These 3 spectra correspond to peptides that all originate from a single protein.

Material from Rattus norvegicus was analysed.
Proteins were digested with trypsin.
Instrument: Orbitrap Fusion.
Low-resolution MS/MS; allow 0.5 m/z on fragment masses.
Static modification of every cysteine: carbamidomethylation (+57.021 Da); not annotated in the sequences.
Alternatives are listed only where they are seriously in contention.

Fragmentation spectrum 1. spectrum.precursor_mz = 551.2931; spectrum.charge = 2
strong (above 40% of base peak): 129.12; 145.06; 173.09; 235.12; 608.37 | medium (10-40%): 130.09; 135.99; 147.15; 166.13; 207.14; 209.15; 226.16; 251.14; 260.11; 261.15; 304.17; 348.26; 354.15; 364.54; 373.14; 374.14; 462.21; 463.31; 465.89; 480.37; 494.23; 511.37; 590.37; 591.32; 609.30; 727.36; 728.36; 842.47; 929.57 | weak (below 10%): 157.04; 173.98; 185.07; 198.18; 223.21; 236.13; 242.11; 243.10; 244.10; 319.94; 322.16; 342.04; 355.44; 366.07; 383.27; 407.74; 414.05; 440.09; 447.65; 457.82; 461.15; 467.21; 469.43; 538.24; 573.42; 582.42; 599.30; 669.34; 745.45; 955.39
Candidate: TASPHPHLNK
Posterior probability: 0.99
Other possibilities: none close
Labelled peaks: y5 608.37, a2 145.06, b2 173.09, y1-H2O 129.12, y3 374.14, y2 261.15, b6 591.32, y4 511.37, y7 842.47, y5 13C 609.30, y1 147.15, b5 494.23, b3 260.11, y6++ 373.14, y8 929.57, y5-H2O 590.37, b3-H2O 242.11, b6-H2O 573.42, y6 745.45, b9 955.39

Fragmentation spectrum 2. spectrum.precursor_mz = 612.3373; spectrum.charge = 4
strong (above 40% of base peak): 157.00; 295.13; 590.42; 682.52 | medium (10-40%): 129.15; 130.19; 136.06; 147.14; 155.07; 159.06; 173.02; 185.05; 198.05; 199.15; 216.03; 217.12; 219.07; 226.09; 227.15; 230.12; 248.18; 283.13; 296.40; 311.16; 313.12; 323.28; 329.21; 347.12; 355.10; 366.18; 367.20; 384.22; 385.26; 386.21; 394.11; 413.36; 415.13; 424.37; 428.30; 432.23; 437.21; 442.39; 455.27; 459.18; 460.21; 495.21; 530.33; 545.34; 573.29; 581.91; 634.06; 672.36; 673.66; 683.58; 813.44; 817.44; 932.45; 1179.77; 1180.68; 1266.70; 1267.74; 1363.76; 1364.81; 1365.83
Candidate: MSQLLVPGASVPSPLRPWGPQTK
Posterior probability: 0.99
Other possibilities: none close
Labelled peaks: y12++ 682.52, y10++ 590.42, y12 1363.76, y11++ 634.06, b5 573.29, y10 1179.77, b4 460.21, y1 147.14, y2 248.18, b3-H2O 329.21, a5 545.34, Imm-W 159.06, y1-H2O 129.15, b3 347.12, y4-H2O or y12+++ 455.27, b16++ 817.44, y11 1266.70, b6 672.36, a4 432.23, y2-H2O 230.12, b2 219.07, y7 813.44, y5 530.33

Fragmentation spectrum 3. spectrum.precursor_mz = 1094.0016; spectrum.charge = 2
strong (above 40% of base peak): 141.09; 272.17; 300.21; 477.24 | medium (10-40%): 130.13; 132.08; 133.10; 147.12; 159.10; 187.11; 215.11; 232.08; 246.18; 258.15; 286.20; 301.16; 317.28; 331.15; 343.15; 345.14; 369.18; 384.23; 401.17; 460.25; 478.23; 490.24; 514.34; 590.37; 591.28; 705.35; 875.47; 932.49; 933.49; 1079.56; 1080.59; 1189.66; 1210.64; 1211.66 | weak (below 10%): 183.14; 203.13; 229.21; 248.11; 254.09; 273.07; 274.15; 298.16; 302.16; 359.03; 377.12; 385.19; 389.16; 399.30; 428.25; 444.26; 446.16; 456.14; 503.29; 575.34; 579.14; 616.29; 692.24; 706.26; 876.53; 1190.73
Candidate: LWVDSCSEMFGGLDICAVK
Posterior probability: 0.98
Other possibilities: none close
Labelled peaks: b2 300.21, a2 272.17, y4 477.24, y9 932.49, y5 590.37, Imm-W 159.10, y9 13C 933.49, y10 1079.56, y11 1210.64, y6 705.35, y2 246.18, y1 147.12, y4-NH3 460.25, y3 317.28, y10 13C 1080.59, y1-NH3 130.13, y8 875.47, y5 13C 591.28, y4 13C 478.23, b4 514.34, y11 13C 1211.66, b3 399.30, y6 13C 706.26, y8 13C 876.53, y2-NH3 229.21

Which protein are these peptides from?
Synapsin-3 (Syn3, O70441).

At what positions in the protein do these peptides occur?
LWVDSCSEMFGGLDICAVK (333-351), MSQLLVPGASVPSPLRPWGPQTK (392-414), TASPHPHLNK (528-537).

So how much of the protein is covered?
9% of the protein: 52 of 579 residues.